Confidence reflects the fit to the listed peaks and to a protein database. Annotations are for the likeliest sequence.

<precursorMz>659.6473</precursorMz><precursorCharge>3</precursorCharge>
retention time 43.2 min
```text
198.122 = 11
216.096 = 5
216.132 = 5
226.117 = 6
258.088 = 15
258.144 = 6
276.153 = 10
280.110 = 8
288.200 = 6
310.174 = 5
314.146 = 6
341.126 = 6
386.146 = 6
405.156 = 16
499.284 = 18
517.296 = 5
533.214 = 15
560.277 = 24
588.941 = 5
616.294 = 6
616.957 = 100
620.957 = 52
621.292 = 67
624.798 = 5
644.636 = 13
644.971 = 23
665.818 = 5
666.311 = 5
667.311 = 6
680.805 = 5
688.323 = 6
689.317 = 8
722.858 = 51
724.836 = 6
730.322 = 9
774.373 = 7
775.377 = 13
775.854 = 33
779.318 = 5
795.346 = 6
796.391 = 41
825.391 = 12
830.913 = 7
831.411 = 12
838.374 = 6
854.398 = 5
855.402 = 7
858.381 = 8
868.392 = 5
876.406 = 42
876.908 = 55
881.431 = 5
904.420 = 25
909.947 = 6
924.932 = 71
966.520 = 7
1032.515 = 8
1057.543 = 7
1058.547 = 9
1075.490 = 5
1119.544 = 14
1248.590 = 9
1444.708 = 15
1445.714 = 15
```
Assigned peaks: 198.122 is a2, 216.132 is internal-SK, 226.117 is b2, 258.088 is internal-PC(cam), 258.144 is y2-H2O, 276.153 is y2, 386.146 is b3, 405.156 is internal-PC(cam)F, 499.284 is y4-H2O, 517.296 is y4, 533.214 is b4, 560.277 is y9^2, 616.957 is y15^3, 624.798 is y10^2, 665.818 is y11-NH3^2, 722.858 is y12^2, 730.322 is internal-PC(cam)FPVE, 775.377 is y6, 796.391 is y13^2, 858.381 is b7, 876.406 is y14^2, 876.908 is y14^2+i, 904.420 is y7, 924.932 is y15^2, 1032.515 is y8, 1119.544 is y9, 1248.590 is y10, 1444.708 is y12, 1445.714 is y12+i
Peptide matches:
1) (cam)-APC(cam)FPVESKEEEQIEK - 80%

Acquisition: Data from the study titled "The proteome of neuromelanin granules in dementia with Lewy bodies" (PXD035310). The sample material stems from Homo sapiens. Peptides were produced with trypsin as the protease. Instrument and fragmentation method: Orbitrap Fusion Lumos, HCD.